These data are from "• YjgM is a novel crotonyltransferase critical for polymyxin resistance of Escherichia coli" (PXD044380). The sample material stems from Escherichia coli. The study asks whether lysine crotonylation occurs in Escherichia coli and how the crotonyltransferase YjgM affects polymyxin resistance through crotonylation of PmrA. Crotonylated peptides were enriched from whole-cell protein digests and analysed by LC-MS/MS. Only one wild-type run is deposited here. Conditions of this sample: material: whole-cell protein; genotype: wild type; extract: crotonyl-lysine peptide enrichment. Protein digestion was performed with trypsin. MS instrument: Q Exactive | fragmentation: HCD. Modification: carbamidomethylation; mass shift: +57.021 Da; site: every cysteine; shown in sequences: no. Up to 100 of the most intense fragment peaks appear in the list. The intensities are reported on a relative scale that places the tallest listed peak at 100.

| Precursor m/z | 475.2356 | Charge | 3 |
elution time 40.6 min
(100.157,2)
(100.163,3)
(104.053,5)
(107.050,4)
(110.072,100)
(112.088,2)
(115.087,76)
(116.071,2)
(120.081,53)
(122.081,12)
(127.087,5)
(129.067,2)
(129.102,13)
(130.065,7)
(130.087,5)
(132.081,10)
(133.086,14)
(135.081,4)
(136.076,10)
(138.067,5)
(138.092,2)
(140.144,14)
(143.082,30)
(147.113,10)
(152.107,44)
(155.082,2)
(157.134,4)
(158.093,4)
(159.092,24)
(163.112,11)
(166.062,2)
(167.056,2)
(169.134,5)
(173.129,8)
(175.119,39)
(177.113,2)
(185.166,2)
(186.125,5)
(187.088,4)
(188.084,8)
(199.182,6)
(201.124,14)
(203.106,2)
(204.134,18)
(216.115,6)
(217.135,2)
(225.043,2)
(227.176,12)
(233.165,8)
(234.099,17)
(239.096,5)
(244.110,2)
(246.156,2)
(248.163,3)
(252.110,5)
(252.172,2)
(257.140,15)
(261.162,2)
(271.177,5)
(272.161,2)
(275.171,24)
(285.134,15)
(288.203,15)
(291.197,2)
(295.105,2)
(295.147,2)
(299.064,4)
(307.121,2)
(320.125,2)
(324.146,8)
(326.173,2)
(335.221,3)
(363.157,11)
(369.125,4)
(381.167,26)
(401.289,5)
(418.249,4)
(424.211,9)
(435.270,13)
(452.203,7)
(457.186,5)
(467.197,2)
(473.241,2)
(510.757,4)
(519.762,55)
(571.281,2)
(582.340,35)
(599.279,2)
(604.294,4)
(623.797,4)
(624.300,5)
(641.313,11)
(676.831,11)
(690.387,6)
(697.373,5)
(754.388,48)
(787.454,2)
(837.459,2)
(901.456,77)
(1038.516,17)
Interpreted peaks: y1+ (175.12); y2+ (288.20); y3+ (435.27); y4+ (582.34); y5+ (697.37); y6+ (754.39); y7+ (901.46); y8+ (1038.52); y8++ (519.76); y10++ (641.31); y11++ (676.83); b2+ (143.08); y1-NH3+ (158.09); y2-NH3+ (271.18); y3-NH3+ (418.25); y8-H2O++ (510.76); y9-NH3++ (604.29); a2+ (115.09); AG internal (129.07); GW-CO internal (216.12); FL-CO internal (233.17); GW internal (244.11); HF-CO internal (257.14); FL internal (261.16); HF internal (285.13); FF internal (295.15); FGD internal (320.13); WH internal (324.15); GWH internal (381.17); AGWH internal (452.20); HFGD internal (457.19); imm H (110.07); imm R-NH3 (112.09); imm F (120.08); imm W (159.09)
Possible identities: {"AAGWHFGDFFLR": 0.99}
PTMs: none; Elemental formula: C70H90N18O15; Calculated monoisotopic mass: 1422.6833 Da; Mass error: +1.2 ppm; Matched intensity: 64%; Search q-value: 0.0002; Species: Escherichia coli; Observed mass: 1422.685 Da; Order taken from the database: G3-W4